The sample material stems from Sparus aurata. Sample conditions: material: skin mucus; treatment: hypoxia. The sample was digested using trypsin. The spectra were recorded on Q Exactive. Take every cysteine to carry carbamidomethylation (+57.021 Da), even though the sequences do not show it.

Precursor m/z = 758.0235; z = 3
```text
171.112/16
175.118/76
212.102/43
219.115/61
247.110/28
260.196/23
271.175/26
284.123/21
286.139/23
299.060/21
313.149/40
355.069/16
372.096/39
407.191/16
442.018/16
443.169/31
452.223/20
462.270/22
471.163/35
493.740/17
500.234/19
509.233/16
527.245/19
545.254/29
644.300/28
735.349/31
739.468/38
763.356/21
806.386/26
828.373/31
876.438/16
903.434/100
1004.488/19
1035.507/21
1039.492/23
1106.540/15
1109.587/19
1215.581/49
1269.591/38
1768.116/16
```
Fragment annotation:
| m/z | ion |
|---|---|
| 171.112 | a2 |
| 284.123 | int. PAD |
| 286.139 | b3 |
| 313.149 | int. PNT |
| 452.223 | y9²⁺ |
| 493.740 | y10-H2O²⁺ |
| 527.245 | b6-H2O |
| 545.254 | b6 |
| 735.349 | y7 |
| 806.386 | y8 |
| 828.373 | b9 |
| 903.434 | y9 |
| 1004.488 | y10 |
| 1215.581 | y12 |
Peptide: TPSTGTPADTQPNTPAAVDDSTK
How sure: probable, 90%
Chemical formula: C93H150N26O40 | Calculated mass: 2271.0503 Da | Error: -0.7 ppm | Backbone bonds with an ion: 8 of 22 | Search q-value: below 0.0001 | From protein: Chromodomain helicase DNA binding protein 4a (CHD4, A0A671WNP1) | Protein positions: 1535-1557 | Taxon: Sparus aurata | Measured neutral mass: 2271.049 Da | Residues whose order the peaks leave open: T1-S3, T4-T6, P7-D9, T10-Q11, P12-N13, A17-K23